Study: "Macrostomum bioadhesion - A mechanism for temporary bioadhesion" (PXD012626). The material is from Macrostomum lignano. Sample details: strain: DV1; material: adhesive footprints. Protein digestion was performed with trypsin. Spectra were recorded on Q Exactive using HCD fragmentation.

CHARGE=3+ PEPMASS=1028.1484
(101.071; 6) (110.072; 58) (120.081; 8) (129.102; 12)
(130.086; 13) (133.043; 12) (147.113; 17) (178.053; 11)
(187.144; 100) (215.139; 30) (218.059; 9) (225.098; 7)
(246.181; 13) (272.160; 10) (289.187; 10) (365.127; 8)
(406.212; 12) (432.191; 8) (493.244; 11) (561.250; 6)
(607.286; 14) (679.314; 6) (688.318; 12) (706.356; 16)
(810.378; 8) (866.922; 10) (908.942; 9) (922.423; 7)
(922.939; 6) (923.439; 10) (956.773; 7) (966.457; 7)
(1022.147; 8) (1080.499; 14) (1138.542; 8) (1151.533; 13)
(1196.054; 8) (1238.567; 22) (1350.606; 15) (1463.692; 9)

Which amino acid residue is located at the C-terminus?
That is lysine (K).

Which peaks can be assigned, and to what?
187.14: a2
110.07: imm. H
215.14: b2
1238.57: y12
147.11: y1
706.36: y6
1350.61: b12
607.29: y5
1080.50: y10
130.09: y1-NH3
1151.53: y11
246.18: y2
129.10: y1-H2O
133.04: imm. C(cam)
688.32: y13^2
406.21: y3
493.24: y4
923.44: b16^2 isotope
272.16: b3
866.92: y16^2
1463.69: b13
218.06: internal GC[+57.0215]
810.38: y15^2
1196.05: y22^2
1022.15: prec-H2O^3
432.19: b4
120.08: imm. F
365.13: internal GC[+57.0215]F
1138.54: y21^2
966.46: b17^2
225.10: internal HS
922.42: y8
956.77: y26^3
922.94: b16^2
561.25: b5-H2O
679.31: y13-H2O^2

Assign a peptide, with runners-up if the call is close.
TLGC[+57.0215]FIDTGNRDLPFHSAGTTDVNSC[+57.0215]VK
ID confidence: 0.99